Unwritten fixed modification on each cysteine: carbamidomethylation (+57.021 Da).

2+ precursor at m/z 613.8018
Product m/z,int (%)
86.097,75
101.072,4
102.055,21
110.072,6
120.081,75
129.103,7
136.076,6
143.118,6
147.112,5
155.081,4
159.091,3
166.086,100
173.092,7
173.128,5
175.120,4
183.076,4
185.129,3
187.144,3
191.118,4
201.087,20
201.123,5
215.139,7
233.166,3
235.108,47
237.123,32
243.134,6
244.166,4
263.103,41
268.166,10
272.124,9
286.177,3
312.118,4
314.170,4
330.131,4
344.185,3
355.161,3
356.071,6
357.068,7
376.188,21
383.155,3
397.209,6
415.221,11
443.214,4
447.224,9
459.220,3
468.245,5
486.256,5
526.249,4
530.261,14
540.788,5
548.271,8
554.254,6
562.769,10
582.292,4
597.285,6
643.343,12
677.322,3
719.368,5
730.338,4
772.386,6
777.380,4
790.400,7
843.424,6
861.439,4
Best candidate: DFIATLEAEAF
Chance of being right: 99%
Mods: none
Calculated mass: 1225.5867 Da
Share of listed intensity explained: 80%
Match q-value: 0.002
Source protein: Microtubule-associated protein 4 (MAP4, P27816)
Protein positions: 24-34
Species: Homo sapiens
Termini: one end was not made by the enzyme
Residues the ladder does not order: D1-F2, L6-E7
Peaks accounted for: 86.10 (imm. L/I), 102.06 (imm. E), 120.08 (imm. F), 155.08 (int AT-H2O), 166.09 (y1), 173.09 (int AT), 183.08 (int EA-H2O), 185.13 (int IA), 187.14 (int TL-CO), 201.09 (int EA), 215.14 (int TL), 235.11 (a2), 237.12 (y2), 243.13 (int LE), 263.10 (b2), 268.17 (int IAT-H2O), 272.12 (int AEA), 286.18 (int IAT), 312.12 (int EAE-H2O), 314.17 (int LEA), 330.13 (int EAE), 344.19 (int TLE), 376.19 (b3), 415.22 (int ATLE), 443.21 (int LEAE), 447.22 (b4), 530.26 (b5-H2O), 548.27 (b5), 643.34 (b6-H2O), 772.39 (b7-H2O), 790.40 (b7), 843.42 (b8-H2O), 861.44 (b8)

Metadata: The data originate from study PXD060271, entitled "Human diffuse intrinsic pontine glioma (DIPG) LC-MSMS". The sample analysed here came from Homo sapiens. The sample: material: cells; extract: anti-Flag immunoprecipitation. Enzyme used for proteolysis: trypsin. The spectra come from Q Exactive HF, and fragmentation was by HCD.